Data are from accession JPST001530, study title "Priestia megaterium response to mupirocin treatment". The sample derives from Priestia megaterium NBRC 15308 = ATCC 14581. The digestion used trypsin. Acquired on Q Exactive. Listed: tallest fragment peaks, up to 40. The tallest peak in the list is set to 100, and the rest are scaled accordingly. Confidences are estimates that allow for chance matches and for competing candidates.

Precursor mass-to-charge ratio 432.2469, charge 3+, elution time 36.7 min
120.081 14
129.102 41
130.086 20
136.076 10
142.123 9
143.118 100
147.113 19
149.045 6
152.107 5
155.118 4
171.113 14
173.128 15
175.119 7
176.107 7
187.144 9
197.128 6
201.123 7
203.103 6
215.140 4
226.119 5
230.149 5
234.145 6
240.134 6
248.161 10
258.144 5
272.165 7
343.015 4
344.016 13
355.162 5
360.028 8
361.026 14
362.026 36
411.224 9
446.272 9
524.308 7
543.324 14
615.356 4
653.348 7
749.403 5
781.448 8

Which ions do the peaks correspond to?
y1 +K 147.11 | y2 +T 248.16 | y3 +Y 411.22 | y4 +L 524.31 | y5 +E 653.35 | y6 +K 781.45 | b2 +GL 171.11 | y1-H2O 129.10 | y1-NH3 130.09 | y2-H2O 230.15 | a2 143.12 | int LT-CO 187.14 | int LT-H2O 197.13 | int LT 215.14 | int EK-H2O 240.13 | int EK 258.14 | immonium Y 136.08

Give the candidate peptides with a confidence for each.
GLLTEKELYTK (confidence 99%)

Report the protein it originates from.
Uncharacterized protein (BG04_5415, A0A0B6AHI4), residues 138 to 148.

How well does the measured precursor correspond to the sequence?
The computed m/z is 432.2466; the error is therefore +0.7 ppm.

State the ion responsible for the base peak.
It is a2 at m/z 143.118: the first 2 residues (GL), charge 1+, minus CO.